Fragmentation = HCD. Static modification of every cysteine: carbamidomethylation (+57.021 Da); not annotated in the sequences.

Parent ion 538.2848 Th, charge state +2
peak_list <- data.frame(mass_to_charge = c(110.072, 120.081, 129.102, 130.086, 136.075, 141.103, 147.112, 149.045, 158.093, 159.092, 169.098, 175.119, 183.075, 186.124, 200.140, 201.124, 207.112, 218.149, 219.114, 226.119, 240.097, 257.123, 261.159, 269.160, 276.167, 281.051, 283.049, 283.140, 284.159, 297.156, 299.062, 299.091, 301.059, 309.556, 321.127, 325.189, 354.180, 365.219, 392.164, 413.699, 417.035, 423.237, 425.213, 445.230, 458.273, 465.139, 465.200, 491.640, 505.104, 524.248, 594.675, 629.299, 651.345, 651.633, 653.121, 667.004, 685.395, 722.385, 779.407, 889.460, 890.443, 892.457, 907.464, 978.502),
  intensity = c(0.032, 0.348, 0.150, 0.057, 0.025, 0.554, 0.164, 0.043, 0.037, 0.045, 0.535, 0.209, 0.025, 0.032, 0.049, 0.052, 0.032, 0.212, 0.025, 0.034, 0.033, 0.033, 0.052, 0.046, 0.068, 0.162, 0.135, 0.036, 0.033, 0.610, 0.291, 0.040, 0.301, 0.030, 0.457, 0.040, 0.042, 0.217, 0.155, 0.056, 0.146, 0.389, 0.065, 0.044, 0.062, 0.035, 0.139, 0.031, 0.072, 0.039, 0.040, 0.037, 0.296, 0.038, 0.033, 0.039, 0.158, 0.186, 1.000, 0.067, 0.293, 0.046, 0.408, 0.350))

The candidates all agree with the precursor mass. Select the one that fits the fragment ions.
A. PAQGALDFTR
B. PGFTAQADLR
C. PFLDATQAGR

The answer is A, PAQGALDFTR.

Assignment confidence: 90%
Assigned peaks:
m/z 175.12: y1
m/z 276.17: y2
m/z 423.24: y3
m/z 651.35: y5
m/z 722.39: y6
m/z 779.41: y7
m/z 907.46: y8
m/z 978.50: y9
m/z 169.10: b2
m/z 297.16: b3
m/z 354.18: b4
m/z 425.21: b5
m/z 158.09: y1-NH3
m/z 889.46: y8-H2O
m/z 890.44: y8-NH3
m/z 445.23: y8-H2O++
m/z 141.10: a2
m/z 269.16: a3
m/z 257.12: int(AQG)
m/z 120.08: imm F